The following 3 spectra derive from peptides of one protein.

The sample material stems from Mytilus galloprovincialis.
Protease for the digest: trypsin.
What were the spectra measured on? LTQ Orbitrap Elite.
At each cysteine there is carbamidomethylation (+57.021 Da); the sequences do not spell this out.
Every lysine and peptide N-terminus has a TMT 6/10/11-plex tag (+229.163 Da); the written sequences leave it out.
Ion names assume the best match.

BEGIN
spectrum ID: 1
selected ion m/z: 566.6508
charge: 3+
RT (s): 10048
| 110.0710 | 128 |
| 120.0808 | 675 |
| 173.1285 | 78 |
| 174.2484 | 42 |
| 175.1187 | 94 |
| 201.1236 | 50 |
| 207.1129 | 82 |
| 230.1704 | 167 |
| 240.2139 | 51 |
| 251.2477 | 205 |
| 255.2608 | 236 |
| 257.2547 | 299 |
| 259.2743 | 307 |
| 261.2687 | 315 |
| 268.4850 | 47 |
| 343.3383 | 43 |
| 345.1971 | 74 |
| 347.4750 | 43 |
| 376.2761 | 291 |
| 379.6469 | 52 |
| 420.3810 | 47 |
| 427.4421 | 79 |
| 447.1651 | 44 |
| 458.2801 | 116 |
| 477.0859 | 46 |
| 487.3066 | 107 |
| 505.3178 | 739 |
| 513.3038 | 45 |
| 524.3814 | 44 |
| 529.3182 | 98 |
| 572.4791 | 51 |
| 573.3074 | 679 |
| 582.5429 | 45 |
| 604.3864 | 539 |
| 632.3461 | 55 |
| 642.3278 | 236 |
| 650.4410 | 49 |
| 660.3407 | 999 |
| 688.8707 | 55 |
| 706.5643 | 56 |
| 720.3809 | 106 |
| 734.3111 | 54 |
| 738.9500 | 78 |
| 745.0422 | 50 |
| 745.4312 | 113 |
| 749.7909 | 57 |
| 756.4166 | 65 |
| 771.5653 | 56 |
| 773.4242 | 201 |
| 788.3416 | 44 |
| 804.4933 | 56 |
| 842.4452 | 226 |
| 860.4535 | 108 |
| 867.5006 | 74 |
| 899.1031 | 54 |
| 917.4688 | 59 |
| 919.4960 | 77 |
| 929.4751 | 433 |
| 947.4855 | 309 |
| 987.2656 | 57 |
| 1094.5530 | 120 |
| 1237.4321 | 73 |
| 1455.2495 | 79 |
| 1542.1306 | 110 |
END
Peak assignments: 120.0808 -> immonium F; 173.1285 -> internal SL-CO; 201.1236 -> internal SL; 230.1704 -> cleaved tag; 345.1971 -> b_1; 376.2761 -> y_1; 458.2801 -> b_2; 487.3066 -> y_2-H2O; 505.3178 -> y_2; 573.3074 -> b_3; 604.3864 -> y_3; 632.3461 -> a_4; 642.3278 -> b_4-H2O; 660.3407 -> b_4; 745.4312 -> a_5; 773.4242 -> b_5; 842.4452 -> b_6-H2O; 860.4535 -> b_6; 919.4960 -> a_7; 929.4751 -> b_7-H2O; 947.4855 -> b_7; 1094.5530 -> b_8
Plausible peptides: {"DLDSLSSFVEK": "very strong"}

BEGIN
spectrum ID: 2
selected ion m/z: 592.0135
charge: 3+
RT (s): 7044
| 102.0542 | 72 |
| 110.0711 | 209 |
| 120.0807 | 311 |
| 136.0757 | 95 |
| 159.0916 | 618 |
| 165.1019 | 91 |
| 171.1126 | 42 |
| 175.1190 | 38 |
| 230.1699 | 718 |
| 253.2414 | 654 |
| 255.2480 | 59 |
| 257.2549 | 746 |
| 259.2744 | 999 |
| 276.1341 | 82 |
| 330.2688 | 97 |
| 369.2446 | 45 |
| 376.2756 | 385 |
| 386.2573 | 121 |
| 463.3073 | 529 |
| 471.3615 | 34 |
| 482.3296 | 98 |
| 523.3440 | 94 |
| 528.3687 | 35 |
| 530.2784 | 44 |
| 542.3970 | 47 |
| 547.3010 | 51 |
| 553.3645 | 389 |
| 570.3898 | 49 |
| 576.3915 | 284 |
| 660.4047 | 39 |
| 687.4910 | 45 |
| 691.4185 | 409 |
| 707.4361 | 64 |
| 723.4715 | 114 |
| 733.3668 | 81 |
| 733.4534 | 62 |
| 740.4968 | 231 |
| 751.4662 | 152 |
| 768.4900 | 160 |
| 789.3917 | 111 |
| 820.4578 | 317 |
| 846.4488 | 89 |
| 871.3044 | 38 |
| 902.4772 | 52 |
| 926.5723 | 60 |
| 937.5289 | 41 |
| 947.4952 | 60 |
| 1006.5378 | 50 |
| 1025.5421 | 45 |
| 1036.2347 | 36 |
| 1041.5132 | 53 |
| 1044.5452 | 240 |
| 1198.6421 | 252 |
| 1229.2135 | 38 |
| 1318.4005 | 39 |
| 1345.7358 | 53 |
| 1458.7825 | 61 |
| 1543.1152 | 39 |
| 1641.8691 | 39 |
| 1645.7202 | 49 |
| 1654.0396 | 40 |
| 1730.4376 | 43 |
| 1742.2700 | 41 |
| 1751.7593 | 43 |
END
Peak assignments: 102.0542 -> immonium E; 159.0916 -> immonium W; 230.1699 -> cleaved tag; 376.2756 -> y_1; 463.3073 -> y_2; 471.3615 -> a_2; 482.3296 -> b_2-NH3; 542.3970 -> a_3; 553.3645 -> b_3-NH3; 570.3898 -> b_3; 576.3915 -> y_3; 691.4185 -> y_4; 740.4968 -> a_5; 751.4662 -> b_5-NH3; 768.4900 -> b_5; 820.4578 -> y_5; 1006.5378 -> y_6; 1198.6421 -> b_8
Plausible peptides: {"RLAPTWEDLSK": "very strong"}

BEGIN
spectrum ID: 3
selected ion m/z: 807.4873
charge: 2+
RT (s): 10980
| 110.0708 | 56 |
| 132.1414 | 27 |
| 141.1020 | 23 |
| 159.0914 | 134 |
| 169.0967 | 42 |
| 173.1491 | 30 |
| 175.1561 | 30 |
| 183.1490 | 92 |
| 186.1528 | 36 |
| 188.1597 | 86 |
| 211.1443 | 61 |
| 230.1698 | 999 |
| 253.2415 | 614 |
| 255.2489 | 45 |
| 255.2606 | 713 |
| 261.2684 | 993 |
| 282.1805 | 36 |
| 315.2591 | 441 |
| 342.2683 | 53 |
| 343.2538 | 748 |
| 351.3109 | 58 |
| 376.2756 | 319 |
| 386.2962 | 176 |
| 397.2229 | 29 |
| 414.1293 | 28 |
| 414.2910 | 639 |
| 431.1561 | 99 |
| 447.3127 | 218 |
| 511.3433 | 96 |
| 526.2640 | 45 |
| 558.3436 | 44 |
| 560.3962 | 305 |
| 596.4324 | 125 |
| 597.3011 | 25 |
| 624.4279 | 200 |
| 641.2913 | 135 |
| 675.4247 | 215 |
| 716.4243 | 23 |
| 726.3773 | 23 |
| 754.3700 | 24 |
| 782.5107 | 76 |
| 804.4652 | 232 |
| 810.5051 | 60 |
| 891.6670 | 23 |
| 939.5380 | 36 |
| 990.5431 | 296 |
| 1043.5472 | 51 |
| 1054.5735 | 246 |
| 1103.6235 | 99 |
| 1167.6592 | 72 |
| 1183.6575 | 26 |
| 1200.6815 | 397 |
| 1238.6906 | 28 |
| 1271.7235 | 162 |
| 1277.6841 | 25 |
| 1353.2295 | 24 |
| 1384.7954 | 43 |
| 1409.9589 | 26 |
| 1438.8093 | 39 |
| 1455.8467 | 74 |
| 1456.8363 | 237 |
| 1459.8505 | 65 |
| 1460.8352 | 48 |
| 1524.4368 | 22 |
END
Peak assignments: 141.1020 -> internal AP-CO; 159.0914 -> immonium W; 169.0967 -> internal AP; 183.1490 -> internal PI-CO; 211.1443 -> internal PI; 230.1698 -> cleaved tag; 282.1805 -> internal API; 315.2591 -> a_1; 343.2538 -> b_1; 376.2756 -> y_1; 386.2962 -> a_2; 397.2229 -> internal PIW; 414.2910 -> b_2; 431.1561 -> internal WED; 447.3127 -> y_2; 511.3433 -> b_3; 526.2640 -> internal PIWE; 560.3962 -> y_3; 596.4324 -> a_4; 624.4279 -> b_4; 641.2913 -> internal PIWED; 675.4247 -> y_4; 782.5107 -> a_5; 804.4652 -> y_5; 810.5051 -> b_5; 990.5431 -> y_6; 1054.5735 -> b_7; 1103.6235 -> y_7; 1167.6592 -> b_8; 1183.6575 -> y_8-NH3; 1200.6815 -> y_8; 1238.6906 -> b_9; 1271.7235 -> y_9
Plausible peptides: {"LAPIWEDLAK": "very strong"}

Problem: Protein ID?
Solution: Thioredoxin domain-containing protein 5 (MGAL_10B041593, A0A8B6BT38).

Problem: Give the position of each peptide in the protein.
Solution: LAPIWEDLAK (182-191), RLAPTWEDLSK (312-322), DLDSLSSFVEK (496-506).

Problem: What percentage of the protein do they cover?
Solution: 32 of 517 residues (6%).